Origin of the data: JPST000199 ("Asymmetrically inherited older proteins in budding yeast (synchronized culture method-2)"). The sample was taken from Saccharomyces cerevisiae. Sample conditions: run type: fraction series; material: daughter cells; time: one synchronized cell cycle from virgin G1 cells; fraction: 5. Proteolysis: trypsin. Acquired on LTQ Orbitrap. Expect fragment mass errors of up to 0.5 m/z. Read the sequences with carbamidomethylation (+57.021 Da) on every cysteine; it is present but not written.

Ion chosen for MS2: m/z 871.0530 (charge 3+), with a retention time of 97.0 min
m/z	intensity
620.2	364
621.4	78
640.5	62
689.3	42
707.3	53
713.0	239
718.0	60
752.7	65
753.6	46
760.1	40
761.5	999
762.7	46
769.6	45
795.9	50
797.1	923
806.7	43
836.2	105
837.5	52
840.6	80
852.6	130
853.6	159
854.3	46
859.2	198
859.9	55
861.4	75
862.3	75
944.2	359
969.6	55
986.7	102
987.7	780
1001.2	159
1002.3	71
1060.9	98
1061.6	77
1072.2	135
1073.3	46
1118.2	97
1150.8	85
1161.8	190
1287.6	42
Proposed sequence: ECSNFSFFAPHCSAEAEFQALR[+6.0201] - confident, 99%
Modifications: a heavy SILAC label on R22 | Calculated mass: 2610.1363 Da | Cleavages seen: 12 of 21 | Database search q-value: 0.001 | Source protein: Pentafunctional AROM polypeptide (ARO1, P08566) | Protein positions: 1032-1053 | Protein's organism: Saccharomyces cerevisiae | Measured neutral mass: 2610.137 Da
Fragment ions:
- 620.2: b5-H2O
- 621.4: b5-H2O M+1
- 640.5: y5
- 707.3: b6-H2O
- 713.0: y12(2+)
- 761.5: y13(2+)
- 797.1: y14(2+)
- 840.6: y7
- 854.3: b7-H2O
- 861.4: y15-H2O(2+)
- 944.2: y16(2+)
- 969.6: y8
- 986.7: b17(2+)
- 987.7: y17(2+)
- 1060.9: y18(2+)
- 1118.2: y19(2+)
- 1150.8: b20-H2O(2+)
- 1161.8: y20(2+)
- 1287.6: y11